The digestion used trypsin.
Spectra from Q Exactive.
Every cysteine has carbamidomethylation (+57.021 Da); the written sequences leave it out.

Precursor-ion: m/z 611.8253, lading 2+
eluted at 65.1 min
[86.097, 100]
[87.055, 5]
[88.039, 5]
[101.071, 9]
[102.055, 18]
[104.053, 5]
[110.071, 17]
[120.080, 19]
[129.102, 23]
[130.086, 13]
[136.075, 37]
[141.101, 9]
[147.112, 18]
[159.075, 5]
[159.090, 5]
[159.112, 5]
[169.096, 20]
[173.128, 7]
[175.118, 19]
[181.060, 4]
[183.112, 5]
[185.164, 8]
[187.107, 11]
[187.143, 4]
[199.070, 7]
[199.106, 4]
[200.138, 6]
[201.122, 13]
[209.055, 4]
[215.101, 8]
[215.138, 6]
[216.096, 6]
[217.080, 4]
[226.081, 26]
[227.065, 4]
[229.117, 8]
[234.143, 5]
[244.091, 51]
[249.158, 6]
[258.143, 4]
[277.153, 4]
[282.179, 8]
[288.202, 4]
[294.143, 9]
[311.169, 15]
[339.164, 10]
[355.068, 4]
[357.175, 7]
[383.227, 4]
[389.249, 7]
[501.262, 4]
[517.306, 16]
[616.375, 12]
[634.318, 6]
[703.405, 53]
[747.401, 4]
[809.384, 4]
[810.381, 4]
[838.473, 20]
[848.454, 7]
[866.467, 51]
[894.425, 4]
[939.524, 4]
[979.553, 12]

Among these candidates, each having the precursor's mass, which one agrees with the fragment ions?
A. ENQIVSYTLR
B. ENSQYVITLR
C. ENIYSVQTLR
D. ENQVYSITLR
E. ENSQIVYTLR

Answer: C
b and y ions matched in the spectrum: 5 for A, 5 for B, 10 for C, 5 for D and 5 for E.

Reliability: 99%
Identified fragments: {"imm(L/I)": 86.097, "imm(N)": 87.055, "imm(Q)": 101.071, "a1": 102.055, "imm(Y)": 136.075, "int SV-CO": 159.112, "int SV-H2O": 169.096, "y1": 175.118, "int SV": 187.107, "int TL-CO": 187.143, "int TL": 215.138, "a2": 216.096, "b2-H2O": 226.081, "b2-NH3": 227.065, "b2": 244.091, "int IY-CO": 249.158, "int IY": 277.153, "y2": 288.202, "b3-H2O": 339.164, "b3": 357.175, "y3": 389.249, "y4": 517.306, "y5": 616.375, "y6": 703.405, "y7-H2O": 848.454, "y7": 866.467, "y8": 979.553}